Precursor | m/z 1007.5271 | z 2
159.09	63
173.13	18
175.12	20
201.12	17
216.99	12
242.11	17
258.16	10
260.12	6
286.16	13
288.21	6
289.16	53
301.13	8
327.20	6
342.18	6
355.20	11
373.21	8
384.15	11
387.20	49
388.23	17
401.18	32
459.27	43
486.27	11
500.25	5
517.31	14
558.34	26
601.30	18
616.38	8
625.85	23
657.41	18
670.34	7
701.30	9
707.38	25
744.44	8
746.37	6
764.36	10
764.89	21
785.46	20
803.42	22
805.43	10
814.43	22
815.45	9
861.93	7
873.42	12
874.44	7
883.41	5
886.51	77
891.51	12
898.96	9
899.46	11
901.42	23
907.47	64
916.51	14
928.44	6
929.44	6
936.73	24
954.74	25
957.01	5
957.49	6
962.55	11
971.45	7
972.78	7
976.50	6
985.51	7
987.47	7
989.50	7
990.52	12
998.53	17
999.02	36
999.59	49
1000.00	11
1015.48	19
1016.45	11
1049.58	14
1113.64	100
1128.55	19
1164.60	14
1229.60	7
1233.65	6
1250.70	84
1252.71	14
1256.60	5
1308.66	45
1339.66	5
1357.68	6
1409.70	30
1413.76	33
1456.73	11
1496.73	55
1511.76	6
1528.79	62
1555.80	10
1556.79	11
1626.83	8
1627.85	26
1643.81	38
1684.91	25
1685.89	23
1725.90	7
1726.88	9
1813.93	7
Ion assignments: [(159.09, "Imm-W"), (173.13, "a2"), (175.12, "y1"), (201.12, "b2"), (258.16, "int. VW-CO"), (286.16, "int. VW"), (289.16, "y3"), (301.13, "int. YH"), (327.20, "int. QVV"), (387.20, "b3"), (388.23, "y4"), (401.18, "int. WVD"), (459.27, "y5"), (486.27, "b4"), (500.25, "int. VWVD"), (558.34, "y6"), (601.30, "b5"), (625.85, "y12++"), (657.41, "y7"), (707.38, "y13++"), (764.36, "b6"), (764.89, "y14++"), (785.46, "y8"), (805.43, "y15-H2O++"), (814.43, "y15++"), (873.42, "a7"), (883.41, "b7-H2O"), (886.51, "y9"), (898.96, "y16-NH3++"), (899.46, "y16-NH3++ 13C"), (901.42, "b7"), (907.47, "y16++"), (957.01, "y17++"), (998.53, "precursor-H2O++"), (999.02, "precursor-NH3++"), (999.59, "y10"), (1113.64, "y11"), (1128.55, "b9"), (1229.60, "b10"), (1250.70, "y12"), (1413.76, "y13"), (1456.73, "b12"), (1511.76, "y14-NH3"), (1528.79, "y14"), (1555.80, "b13"), (1626.83, "b14"), (1627.85, "y15"), (1725.90, "b15"), (1813.93, "y16")]
Possible identities:
  TVWVDYHNITQVVAVGGR - almost certain, 99%
Modifications: none
Elemental formula: C91H140N26O26
Monoisotopic mass: 2013.0432 Da
Matched intensity: 65%
Observed mass: 2013.040 Da
Residues whose order the peaks leave open: none
Probable second peptide in the scan: ASTIFSTGSDSAFQVTQIR, charge 2, m/z 1008.51; its peaks: b3 260.12, y2 288.21, b4 373.21, y4 517.31, y5 616.38, y6 744.44, y7 891.51, y9 1049.58, y10 1164.60, y12 1308.66, y13 1409.70, y14 1496.73, y15 1643.81

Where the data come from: Sampled organism(s): Mus musculus. The sample was digested using trypsin. Method used for fragmentation: HCD.